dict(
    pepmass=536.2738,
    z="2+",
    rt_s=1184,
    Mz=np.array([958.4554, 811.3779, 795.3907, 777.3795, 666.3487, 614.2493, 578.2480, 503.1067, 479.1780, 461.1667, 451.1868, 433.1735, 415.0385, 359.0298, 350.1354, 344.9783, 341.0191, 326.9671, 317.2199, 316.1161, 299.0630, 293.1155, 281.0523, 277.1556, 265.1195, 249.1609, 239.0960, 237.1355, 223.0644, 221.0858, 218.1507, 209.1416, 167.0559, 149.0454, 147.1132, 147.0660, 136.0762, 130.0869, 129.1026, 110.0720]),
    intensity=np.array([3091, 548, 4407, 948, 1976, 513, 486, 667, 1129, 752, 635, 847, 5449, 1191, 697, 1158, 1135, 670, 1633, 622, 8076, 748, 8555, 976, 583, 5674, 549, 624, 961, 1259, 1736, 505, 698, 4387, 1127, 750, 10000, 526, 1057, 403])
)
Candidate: IYEEGYVAK, probability 99%
Modified residues: none
Calculated mass: 1070.5284 Da
Error: +4.3 ppm
Matched intensity: 48%
Cleavages seen: 6 of 8
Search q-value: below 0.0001
Neutral mass: 1070.533 Da
Order not fixed by the main ion series: E4-Y6
Labelled peaks: 147.1132 [y1], 218.1507 [y2], 317.2199 [y3], 666.3487 [y6], 795.3907 [y7], 958.4554 [y8], 277.1556 [b2], 129.1026 [y1-H2O], 130.0869 [y1-NH3], 777.3795 [y7-H2O], 249.1609 [a2], 265.1195 [YE-CO internal], 293.1155 [YE internal], 316.1161 [EEG internal], 350.1354 [EGY internal], 479.1780 [YEEG internal], 136.0762 [immonium Y]

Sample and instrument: Material from Saccharomyces cerevisiae was analysed. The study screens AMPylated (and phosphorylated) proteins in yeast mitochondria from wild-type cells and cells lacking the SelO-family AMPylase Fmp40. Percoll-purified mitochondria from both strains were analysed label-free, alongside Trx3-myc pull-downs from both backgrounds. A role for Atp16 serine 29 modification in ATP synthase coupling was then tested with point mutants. Percoll-gradient purified mitochondria from YPGlyA-grown cells, guanidine lysis, acetone precipitation, tryptic digestion; Evosep One with Orbitrap Exploris 480, DDA positive mode; searches include phosphoadenosine (HKSTY) and phosphorylation variable modifications. Conditions of this sample: material: mitochondria; genotype: wild type; method: Orbitrap Exploris 480, DDA positive mode. Digestion protease: trypsin. How were the ions fragmented? By HCD.